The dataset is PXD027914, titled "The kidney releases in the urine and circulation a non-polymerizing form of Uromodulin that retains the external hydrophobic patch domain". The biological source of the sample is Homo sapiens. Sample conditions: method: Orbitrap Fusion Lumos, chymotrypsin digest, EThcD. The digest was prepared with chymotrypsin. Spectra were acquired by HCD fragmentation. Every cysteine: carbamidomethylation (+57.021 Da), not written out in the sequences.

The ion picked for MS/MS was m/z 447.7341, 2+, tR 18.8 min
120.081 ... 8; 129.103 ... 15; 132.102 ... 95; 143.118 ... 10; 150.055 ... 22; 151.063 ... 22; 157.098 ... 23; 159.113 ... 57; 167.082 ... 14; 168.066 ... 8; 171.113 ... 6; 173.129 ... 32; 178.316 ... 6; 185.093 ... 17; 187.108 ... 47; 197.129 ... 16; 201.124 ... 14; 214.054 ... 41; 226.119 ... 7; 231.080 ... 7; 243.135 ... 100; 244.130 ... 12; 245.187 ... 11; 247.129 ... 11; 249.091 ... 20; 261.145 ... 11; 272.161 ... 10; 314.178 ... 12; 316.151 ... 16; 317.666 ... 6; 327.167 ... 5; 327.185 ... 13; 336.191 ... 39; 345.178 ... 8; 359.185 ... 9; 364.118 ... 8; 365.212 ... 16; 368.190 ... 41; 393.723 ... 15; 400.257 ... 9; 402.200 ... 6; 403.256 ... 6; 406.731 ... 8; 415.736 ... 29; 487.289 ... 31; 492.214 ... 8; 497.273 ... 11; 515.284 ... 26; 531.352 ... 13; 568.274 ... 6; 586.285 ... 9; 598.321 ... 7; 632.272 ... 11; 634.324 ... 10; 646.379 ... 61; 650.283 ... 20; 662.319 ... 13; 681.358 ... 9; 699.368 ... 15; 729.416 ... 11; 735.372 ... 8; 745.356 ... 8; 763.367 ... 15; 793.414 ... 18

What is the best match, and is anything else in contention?
* TM(ox)DKTGLL - 0.99

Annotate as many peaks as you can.
132.102 y1 | 185.093 b2-CH4SO | 231.080 b2-H2O | 245.187 y2 | 249.091 b2 | 272.161 internal-TGL | 327.167 internal-DKT-H2O | 345.178 internal-DKT | 364.118 b3 | 400.257 internal-KTGL | 402.200 internal-DKTG | 403.256 y4 | 415.736 p-CH4SO 2+ | 492.214 b4 | 531.352 y5 | 586.285 b6-CH4SO | 632.272 b6-H2O | 646.379 y6 | 650.283 b6 | 699.368 b7-CH4SO | 729.416 y7-CH4SO | 735.372 a7 | 745.356 b7-H2O | 763.367 b7 | 793.414 y7